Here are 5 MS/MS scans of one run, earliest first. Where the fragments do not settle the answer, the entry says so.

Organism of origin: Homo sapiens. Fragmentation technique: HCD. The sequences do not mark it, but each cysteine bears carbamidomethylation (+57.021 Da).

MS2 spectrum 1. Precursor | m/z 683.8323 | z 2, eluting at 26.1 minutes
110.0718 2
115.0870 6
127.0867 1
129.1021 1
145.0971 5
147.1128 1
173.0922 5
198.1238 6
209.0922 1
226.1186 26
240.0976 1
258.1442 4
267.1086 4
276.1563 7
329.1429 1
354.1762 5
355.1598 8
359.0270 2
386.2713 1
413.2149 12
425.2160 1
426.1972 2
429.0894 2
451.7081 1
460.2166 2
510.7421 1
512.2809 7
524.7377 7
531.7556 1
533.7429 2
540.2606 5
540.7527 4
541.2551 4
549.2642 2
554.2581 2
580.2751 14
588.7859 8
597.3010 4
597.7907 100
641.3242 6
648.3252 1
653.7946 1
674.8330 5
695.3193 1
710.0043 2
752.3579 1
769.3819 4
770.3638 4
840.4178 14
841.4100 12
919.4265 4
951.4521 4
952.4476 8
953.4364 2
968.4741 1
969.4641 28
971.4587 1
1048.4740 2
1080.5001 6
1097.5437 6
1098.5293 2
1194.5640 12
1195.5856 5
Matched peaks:
110.0718 → imm. H
129.1021 → y1-18
145.0971 → a2
147.1128 → y1
173.0922 → b2
198.1238 → int PQ-28
226.1186 → int PQ
258.1442 → y2-18
267.1086 → int HE
276.1563 → y2
329.1429 → int QAQ(deam)
354.1762 → int PQQ
413.2149 → y3
425.2160 → int PQQA
512.2809 → y4
540.2606 → y9-18(2+)
540.7527 → y9-17(2+)
541.2551 → y9-17(2+) iso1
549.2642 → y9(2+)
554.2581 → int PQQAQ(deam)
580.2751 → b6-17
588.7859 → y10-18(2+)
597.3010 → b6
597.7907 → y10(2+)
641.3242 → y5
648.3252 → y11(2+)
674.8330 → precursor-18(2+)
752.3579 → y6-18
770.3638 → y6
841.4100 → y7
951.4521 → y8-18
952.4476 → y8-17
969.4641 → y8
1080.5001 → y9-17
1194.5640 → y10
Candidates, best first:
#1 ATPQQAQ(deam)EVHEK (prob. 0.70)
#2 ATPQQ(deam)AQEVHEK (prob. 0.25)
Precursor neutral mass: 1365.650 Da

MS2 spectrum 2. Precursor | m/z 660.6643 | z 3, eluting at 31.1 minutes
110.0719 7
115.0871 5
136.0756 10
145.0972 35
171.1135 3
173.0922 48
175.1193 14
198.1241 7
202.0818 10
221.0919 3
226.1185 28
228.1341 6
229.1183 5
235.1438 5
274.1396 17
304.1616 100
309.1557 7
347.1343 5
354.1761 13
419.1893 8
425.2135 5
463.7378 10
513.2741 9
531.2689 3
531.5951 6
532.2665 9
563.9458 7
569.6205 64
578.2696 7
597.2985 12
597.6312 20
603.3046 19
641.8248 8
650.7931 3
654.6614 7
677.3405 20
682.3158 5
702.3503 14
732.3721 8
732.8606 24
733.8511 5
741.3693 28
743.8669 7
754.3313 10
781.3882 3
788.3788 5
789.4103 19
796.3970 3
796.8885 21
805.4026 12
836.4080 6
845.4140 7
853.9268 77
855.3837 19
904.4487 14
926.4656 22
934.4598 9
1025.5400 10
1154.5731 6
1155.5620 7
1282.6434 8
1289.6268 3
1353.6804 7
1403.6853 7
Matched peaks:
110.0719 → imm. H
145.0972 → a2
173.0922 → b2
226.1185 → int PQ
274.1396 → b3
354.1761 → int PQQ
463.7378 → y7(2+)
513.2741 → y8(2+)
569.6205 → y14(3+)
603.3046 → y15(3+)
641.8248 → y10(2+)
654.6614 → precursor-18(3+)
677.3405 → y11(2+)
732.3721 → y12-18(2+)
732.8606 → y12-17(2+)
741.3693 → y12(2+)
781.3882 → b14(2+)
789.4103 → y6
796.3970 → y13-18(2+)
796.8885 → y13-17(2+)
805.4026 → y13(2+)
845.4140 → y14-17(2+)
853.9268 → y14(2+)
904.4487 → y15(2+)
926.4656 → y7
1025.5400 → y8
1154.5731 → y9
1282.6434 → y10
1353.6804 → y11
Candidates, best first:
#1 TATPQQAQEVHEKLR(cit)GW (prob. 0.90)
PTMs: citrullination on R15
Elemental formula: C86H134N26O28
Share of listed intensity explained: 61%
Precursor neutral mass: 1978.971 Da

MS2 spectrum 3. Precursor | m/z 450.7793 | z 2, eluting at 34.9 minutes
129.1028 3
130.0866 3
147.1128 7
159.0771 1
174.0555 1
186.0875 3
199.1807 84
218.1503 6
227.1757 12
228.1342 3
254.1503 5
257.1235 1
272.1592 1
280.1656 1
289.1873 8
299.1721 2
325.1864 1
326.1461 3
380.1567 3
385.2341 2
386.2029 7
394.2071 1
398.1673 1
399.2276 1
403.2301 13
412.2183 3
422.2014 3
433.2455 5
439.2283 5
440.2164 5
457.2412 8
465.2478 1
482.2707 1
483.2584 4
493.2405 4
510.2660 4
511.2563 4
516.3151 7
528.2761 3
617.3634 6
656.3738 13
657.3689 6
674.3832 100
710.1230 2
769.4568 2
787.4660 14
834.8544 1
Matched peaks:
129.1028 → y1-18
130.0866 → y1-17
147.1128 → y1
159.0771 → int GT
186.0875 → int NA
199.1807 → a2
218.1503 → y2
227.1757 → b2
228.1342 → int LN
257.1235 → int NAA
272.1592 → y3-17
289.1873 → y3
299.1721 → int LNA
385.2341 → y8-18(2+)
386.2029 → y4-17
403.2301 → y4
516.3151 → y5
617.3634 → y6
656.3738 → y7-18
674.3832 → y7
769.4568 → y8-18
787.4660 → y8
Candidates, best first:
#1 LIGTLNAAK (prob. 0.99)
PTMs: none
Elemental formula: C40H73N11O12
Share of listed intensity explained: 80%
Precursor neutral mass: 899.544 Da

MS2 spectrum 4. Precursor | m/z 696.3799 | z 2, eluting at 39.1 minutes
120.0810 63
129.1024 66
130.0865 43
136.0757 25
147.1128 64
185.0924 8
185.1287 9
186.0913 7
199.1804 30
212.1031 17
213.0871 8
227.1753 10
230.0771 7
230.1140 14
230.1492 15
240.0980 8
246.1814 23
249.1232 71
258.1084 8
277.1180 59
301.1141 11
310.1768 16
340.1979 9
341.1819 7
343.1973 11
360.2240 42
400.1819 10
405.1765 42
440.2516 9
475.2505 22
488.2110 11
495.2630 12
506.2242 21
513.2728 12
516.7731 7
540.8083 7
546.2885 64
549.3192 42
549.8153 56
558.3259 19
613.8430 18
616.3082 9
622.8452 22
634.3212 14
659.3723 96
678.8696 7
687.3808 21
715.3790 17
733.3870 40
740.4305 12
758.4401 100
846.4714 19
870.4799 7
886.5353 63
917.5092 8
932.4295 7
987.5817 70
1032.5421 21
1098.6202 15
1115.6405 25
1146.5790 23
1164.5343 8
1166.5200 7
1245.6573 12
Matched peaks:
120.0810 → imm. F
129.1024 → y1-18
130.0865 → y1-17
147.1128 → y1
185.1287 → int IA
212.1031 → int QT-18
230.0771 → int DN
230.1140 → int QT
230.1492 → int TK
240.0980 → int EQ-18
246.1814 → y2
249.1232 → a2
258.1084 → int EQ
277.1180 → b2
301.1141 → int ADN
343.1973 → y3-17
360.2240 → y3
400.1819 → int ADNV
405.1765 → b3
475.2505 → y4
488.2110 → b4-18
506.2242 → b4
516.7731 → b9(2+)
546.2885 → y5
549.3192 → y10-18(2+)
549.8153 → y10-17(2+)
558.3259 → y10(2+)
613.8430 → y11-18(2+)
616.3082 → b5-18
622.8452 → y11(2+)
634.3212 → b5
659.3723 → y6
687.3808 → precursor-18(2+)
715.3790 → b6-18
733.3870 → b6
740.4305 → y7-18
758.4401 → y7
846.4714 → b7
886.5353 → y8
917.5092 → b8
987.5817 → y9
1032.5421 → b9
1098.6202 → y10-17
1115.6405 → y10
1146.5790 → b10
1245.6573 → b11
Candidates, best first:
#1 FEQTKVIADNVK (prob. 0.99)
PTMs: none
Elemental formula: C62H102N16O20
Share of listed intensity explained: 88%
Precursor neutral mass: 1390.745 Da

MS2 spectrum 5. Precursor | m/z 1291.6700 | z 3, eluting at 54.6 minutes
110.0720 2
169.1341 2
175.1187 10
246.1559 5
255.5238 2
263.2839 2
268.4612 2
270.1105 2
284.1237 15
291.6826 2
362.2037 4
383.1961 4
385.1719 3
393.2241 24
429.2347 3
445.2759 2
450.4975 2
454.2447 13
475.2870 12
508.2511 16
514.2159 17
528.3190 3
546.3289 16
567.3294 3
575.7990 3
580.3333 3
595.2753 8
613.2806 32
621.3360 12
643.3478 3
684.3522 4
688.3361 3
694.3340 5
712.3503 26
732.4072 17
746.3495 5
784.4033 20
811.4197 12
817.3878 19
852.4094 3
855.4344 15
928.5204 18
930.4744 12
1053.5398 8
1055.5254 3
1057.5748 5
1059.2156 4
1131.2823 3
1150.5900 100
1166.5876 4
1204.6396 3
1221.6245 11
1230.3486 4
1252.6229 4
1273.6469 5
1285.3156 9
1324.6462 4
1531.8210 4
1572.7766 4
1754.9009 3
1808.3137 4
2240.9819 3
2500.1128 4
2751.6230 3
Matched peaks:
175.1187 → y1
246.1559 → y2
284.1237 → int PAD
385.1719 → int PADT
393.2241 → y3
429.2347 → int TEVV
508.2511 → y4
514.2159 → int PADTE
575.7990 → y10(2+)
613.2806 → int PADTEV
621.3360 → y5
643.3478 → int PPTAYI
784.4033 → y6
855.4344 → y7
1053.5398 → y9
1150.5900 → y10
1221.6245 → y11
Candidates, best first:
#1 RKQSLGELIGTLN(deam)AAKVPADTEVVCAPPTAYIDFAR (prob. 0.35)
#2 RKQ(deam)SLGELIGTLNAAKVPADTEVVCAPPTAYIDFAR (prob. 0.35)
#3 RKQSLGELIGTLNAAKVPADTEVVCAPPTAYIDFAR selected as M+1 (prob. 0.20)
Precursor neutral mass: 3871.988 Da